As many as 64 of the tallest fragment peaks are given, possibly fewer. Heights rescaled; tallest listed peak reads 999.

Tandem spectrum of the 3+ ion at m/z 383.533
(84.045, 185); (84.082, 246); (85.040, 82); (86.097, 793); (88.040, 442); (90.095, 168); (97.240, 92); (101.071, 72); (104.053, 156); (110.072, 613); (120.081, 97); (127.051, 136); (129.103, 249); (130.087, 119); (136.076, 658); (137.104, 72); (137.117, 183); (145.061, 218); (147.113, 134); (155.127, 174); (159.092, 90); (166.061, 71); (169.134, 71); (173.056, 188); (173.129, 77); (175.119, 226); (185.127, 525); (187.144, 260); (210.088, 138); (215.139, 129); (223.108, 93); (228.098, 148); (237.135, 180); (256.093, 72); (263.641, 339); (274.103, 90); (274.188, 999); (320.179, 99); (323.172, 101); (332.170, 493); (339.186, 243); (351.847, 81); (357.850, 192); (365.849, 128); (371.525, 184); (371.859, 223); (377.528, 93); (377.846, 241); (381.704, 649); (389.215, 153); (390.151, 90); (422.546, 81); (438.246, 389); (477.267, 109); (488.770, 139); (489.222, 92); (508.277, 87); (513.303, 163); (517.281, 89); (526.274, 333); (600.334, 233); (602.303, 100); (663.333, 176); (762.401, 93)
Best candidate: DGTIVHHDVR, 99%
PTMs: none
Monoisotopic mass: 1147.5734 Da
Intensity explained: 54%
Backbone bonds with an ion: 9 of 9
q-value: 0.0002
From protein: Cell division cycle protein 20 homolog (fzy, Q6NR32)
Taxon: Drosophila melanogaster
Ions assigned: 86.097 -> immonium L/I; 88.040 -> a1; 110.072 -> immonium H; 145.061 -> a2; 173.056 -> b2; 175.119 -> y1; 187.144 -> internal TI-CO; 215.139 -> internal TI; 237.135 -> internal VH; 256.093 -> b3-H2O; 263.641 -> y4++; 274.103 -> b3; 274.188 -> y2; 332.170 -> y5++; 377.528 -> precursor-H2O+++; 381.704 -> y6++; 389.215 -> y3; 390.151 -> internal HHD; 438.246 -> y7++; 488.770 -> y8++; 489.222 -> internal VHHD; 508.277 -> y9-H2O++; 517.281 -> y9++; 526.274 -> y4; 663.333 -> y5; 762.401 -> y6

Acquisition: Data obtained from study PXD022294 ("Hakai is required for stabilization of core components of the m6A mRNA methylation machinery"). The sample comes from Drosophila melanogaster. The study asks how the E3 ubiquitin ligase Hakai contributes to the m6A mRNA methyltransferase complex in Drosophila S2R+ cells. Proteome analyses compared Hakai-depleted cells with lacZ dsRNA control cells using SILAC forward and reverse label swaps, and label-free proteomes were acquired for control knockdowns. Recorded for this sample: strain: S2R+; material: cells; silac mix: Hakai knockdown (heavy) vs lacZ control knockdown (light), forward. The proteins had been digested by trypsin. Spectra were acquired by HCD fragmentation; the instrument was Q Exactive Plus.